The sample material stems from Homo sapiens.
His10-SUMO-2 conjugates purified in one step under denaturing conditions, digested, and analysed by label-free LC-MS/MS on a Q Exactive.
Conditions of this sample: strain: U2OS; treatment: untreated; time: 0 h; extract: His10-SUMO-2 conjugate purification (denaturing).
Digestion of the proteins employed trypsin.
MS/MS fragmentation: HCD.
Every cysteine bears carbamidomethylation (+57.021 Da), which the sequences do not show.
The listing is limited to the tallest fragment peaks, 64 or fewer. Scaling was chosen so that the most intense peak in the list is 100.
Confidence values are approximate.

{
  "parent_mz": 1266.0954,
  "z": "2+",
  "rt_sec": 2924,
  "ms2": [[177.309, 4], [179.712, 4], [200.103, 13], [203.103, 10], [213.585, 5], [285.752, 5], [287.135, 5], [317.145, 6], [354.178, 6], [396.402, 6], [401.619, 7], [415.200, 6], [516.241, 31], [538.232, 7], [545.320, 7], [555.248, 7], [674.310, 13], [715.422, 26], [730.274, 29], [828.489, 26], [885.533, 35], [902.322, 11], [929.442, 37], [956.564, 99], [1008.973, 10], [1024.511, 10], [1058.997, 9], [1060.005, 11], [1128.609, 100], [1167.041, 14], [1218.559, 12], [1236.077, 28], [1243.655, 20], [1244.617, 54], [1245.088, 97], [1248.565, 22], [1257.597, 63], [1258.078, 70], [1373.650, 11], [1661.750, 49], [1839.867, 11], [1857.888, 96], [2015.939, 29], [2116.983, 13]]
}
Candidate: [Carbamyl]-GVSQTGTPVCEEDGDAGLGIRQGGK
Probability correct: 99%
PTMs: carbamylation on the N-terminus; Chemical formula: C101H167N33O41S; Error: +1.8 ppm; Backbone bonds with an ion: 13 of 24; Protein's organism: Homo sapiens
Assignments: 545.32 is y5 | 715.42 is y7 | 828.49 is y8 | 885.53 is y9 | 956.56 is y10 | 1128.61 is y12 | 1243.66 is y13 | 1661.75 is y16 | 1857.89 is y18 | 929.44 is y18^2+ | 2015.94 is y20 | 2116.98 is y21 | 1059.00 is y21^2+ | 200.10 is b2 | 287.14 is b3 | 415.20 is b4 | 516.24 is b5 | 674.31 is b7 | 1839.87 is y18-18 | 555.25 is b6-18 | 1257.60 is parent-17^2+ | 317.15 is internal SQT | 730.27 is internal PVCEED